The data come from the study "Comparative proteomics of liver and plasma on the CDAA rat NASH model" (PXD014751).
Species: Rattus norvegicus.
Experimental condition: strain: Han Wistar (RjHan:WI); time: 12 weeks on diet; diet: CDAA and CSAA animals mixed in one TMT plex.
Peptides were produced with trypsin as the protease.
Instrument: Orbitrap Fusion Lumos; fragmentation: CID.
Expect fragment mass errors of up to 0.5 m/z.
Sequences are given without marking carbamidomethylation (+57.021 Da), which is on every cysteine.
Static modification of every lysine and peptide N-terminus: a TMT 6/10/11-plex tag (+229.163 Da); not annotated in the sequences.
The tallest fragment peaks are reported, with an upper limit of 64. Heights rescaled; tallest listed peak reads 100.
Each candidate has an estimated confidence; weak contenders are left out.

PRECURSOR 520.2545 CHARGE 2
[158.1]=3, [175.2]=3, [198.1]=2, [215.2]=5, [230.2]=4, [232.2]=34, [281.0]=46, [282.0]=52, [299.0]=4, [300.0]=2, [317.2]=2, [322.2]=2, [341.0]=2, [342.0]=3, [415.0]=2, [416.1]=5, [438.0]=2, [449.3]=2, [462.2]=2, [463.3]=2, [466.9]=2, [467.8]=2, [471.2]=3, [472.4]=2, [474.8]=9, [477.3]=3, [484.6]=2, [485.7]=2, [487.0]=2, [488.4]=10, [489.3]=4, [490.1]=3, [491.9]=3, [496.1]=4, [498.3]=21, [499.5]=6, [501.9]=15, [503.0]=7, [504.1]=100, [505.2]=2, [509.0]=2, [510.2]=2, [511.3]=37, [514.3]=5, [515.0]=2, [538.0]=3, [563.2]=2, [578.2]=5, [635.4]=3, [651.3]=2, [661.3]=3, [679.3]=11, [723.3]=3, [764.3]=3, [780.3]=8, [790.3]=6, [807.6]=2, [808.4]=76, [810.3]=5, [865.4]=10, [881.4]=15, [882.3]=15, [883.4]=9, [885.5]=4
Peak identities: {"y1": 175.2, "y2": 232.2, "y5": 563.2, "y5^2": 282.0, "y6": 723.3, "b1": 317.2, "b2": 477.3, "b3": 578.2, "b4": 679.3, "b5": 808.4, "b6": 865.4, "y1-NH3": 158.1, "y2-NH3": 215.2, "b4-H2O": 661.3, "b5-H2O": 790.3, "precursor-H2O^2": 511.3}
Possible sequences: {"SCTTEGR": "99%"}
Modified residues: only the fixed ones
Formula: C37[13C]4H71N12[15N]O16S
Backbone bonds with an ion: 6 of 6
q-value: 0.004
Measured neutral mass: 1038.494 Da
Residues the ladder does not order: none